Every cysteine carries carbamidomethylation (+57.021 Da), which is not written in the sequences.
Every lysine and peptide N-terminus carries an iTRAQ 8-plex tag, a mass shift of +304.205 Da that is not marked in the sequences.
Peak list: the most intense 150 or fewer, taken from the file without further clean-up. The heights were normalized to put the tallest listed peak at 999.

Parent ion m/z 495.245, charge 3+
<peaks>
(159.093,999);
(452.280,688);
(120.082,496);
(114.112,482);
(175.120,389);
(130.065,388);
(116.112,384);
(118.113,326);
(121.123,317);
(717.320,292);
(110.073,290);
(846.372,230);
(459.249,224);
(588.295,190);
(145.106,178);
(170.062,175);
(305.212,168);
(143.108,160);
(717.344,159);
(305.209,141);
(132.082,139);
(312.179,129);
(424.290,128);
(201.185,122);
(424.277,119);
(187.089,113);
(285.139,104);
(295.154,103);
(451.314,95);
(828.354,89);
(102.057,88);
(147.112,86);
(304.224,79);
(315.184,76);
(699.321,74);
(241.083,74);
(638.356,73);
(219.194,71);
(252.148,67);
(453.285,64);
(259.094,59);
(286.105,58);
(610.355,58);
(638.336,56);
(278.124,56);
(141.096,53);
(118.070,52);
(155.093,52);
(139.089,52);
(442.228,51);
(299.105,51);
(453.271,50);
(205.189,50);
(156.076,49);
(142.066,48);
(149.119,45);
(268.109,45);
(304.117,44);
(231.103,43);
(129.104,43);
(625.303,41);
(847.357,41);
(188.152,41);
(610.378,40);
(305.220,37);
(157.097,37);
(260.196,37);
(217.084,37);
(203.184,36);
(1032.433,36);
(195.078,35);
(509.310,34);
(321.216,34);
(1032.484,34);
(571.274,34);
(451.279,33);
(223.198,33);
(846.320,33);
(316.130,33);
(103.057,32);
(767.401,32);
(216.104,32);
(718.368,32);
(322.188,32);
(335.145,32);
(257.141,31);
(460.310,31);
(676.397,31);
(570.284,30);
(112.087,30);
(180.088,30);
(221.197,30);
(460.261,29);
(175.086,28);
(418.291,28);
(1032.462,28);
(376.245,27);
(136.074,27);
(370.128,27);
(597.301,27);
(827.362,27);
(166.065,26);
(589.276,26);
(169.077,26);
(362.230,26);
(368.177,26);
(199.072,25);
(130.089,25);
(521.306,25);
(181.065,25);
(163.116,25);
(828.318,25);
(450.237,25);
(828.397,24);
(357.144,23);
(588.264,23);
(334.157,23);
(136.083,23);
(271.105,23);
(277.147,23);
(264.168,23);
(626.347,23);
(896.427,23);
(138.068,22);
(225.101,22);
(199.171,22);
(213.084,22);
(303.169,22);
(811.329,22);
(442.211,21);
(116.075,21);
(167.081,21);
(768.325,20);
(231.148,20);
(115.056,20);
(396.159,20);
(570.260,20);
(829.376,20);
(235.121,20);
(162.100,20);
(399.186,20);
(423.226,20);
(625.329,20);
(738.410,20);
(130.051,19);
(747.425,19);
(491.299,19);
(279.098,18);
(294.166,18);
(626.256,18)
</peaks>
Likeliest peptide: FWEEEFHR
Confidence in the match: very strong, 99%
Formula: C63[13C]7H94N17[15N]O18
Theoretical neutral mass: 1482.7199 Da
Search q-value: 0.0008
Source protein: Cysteine--tRNA ligase, cytoplasmic (CARS1, A0ABI7W6C8)
Residues: 301-308
Protein's organism: Felis catus
Residues whose order the peaks leave open: none
Ion assignments: 159.093: Imm-W | 452.280: b1 | 114.112: tag reporter | 175.120: y1 | 116.112: tag reporter | 118.113: tag reporter | 121.123: tag reporter | 717.320: y5 | 110.073: Imm-H | 846.372: y6 | 459.249: y3 | 588.295: y4 | 305.212: intact tag | 312.179: y2 | 424.290: a1 | 295.154: y2-17 | 828.354: y6-18 | 102.057: Imm-E | 699.321: y5-18 | 241.083: internal EE-18 | 638.356: b2 | 453.285: b1 13C | 259.094: internal EE | 610.355: a2 | 442.228: y3-17 | 571.274: y4-17 | 316.130: internal WE | 767.401: b3 | 570.284: y4-18 | 112.087: Imm-R-17 | 1032.462: y7 | 294.166: y2-18

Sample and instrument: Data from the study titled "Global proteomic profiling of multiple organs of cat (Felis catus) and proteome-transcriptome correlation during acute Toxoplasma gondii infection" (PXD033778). Material from Felis catus was analysed. The sample: time: 7 days post-infection. Digestion protease: trypsin. Source instrument: TripleTOF 5600.